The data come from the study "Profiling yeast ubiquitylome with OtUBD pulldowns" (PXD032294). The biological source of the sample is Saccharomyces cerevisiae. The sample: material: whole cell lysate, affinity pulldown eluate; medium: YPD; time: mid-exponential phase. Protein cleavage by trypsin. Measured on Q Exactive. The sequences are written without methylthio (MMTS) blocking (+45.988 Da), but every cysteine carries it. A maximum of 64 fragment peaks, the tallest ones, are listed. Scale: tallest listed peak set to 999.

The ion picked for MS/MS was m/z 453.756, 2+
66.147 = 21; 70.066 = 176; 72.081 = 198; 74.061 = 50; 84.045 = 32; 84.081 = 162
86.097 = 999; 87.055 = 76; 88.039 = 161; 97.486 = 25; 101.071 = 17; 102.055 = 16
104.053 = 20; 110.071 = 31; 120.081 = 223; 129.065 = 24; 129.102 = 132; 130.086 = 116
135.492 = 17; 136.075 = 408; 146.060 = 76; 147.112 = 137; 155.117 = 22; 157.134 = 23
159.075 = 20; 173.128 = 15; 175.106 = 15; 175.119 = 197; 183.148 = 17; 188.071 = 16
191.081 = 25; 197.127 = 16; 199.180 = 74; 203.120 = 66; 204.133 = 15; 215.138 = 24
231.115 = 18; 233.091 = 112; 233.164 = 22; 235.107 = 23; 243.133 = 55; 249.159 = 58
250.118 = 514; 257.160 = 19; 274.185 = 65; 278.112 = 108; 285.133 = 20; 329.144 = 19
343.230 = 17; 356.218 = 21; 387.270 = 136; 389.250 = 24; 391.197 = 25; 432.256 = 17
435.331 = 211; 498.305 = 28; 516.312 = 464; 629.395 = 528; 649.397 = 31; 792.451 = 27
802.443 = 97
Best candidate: NYIELVR, confident
Calculated mass: 905.4971 Da | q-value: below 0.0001 | Protein match: Bud site selection protein RAX1 (RAX1, Q08760) | Residues: 71-77 | Precursor neutral mass: 905.497 Da | Residues the ladder does not order: none
Interpreted peaks: immonium L/I = 86.097 | y5 = 629.395 | a2 = 250.118 | y4 = 516.312 | immonium Y = 136.075 | immonium V = 72.081 | y1 = 175.119 | y3 = 387.270 | b2 = 278.112 | a1 = 87.055 | y2 = 274.185 | IE internal = 243.133 | immonium E-H2O = 84.045 | y4-H2O = 498.305 | y6 = 792.451 | b3 = 391.197 | IE-CO internal = 215.138 | IEL internal = 356.218 | y2-NH3 = 257.160 | immonium E = 102.055